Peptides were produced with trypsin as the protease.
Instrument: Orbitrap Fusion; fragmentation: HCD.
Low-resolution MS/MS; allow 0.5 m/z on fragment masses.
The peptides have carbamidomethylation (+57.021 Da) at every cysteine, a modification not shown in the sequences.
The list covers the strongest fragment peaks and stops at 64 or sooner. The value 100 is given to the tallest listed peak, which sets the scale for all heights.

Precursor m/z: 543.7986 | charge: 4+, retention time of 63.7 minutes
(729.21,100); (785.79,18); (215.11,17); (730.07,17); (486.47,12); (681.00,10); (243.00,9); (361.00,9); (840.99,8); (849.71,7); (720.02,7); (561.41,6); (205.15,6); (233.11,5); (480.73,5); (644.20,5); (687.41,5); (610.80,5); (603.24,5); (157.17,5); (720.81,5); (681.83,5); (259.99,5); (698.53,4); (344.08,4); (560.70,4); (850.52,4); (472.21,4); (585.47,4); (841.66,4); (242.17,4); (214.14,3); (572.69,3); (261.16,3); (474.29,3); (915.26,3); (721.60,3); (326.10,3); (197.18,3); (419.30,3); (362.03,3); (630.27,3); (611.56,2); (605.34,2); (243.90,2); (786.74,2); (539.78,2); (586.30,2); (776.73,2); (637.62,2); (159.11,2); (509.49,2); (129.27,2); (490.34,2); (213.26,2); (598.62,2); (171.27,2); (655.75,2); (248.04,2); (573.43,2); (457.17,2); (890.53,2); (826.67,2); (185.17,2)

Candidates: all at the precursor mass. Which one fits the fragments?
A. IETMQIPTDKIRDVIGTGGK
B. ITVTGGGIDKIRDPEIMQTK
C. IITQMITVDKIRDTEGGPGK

Final answer: A, IETMQIPTDKIRDVIGTGGK. Matched b and y ions per candidate: 18 for A, 7 for B and 6 for C.

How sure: near certain, 99%
Peak assignments: {"729.21": "y14(2+)", "785.79": "y15(2+)", "215.11": "a2", "486.47": "y14(3+)", "243.00": "b2", "603.24": "b5", "326.10": "b3-18", "419.30": "y5"}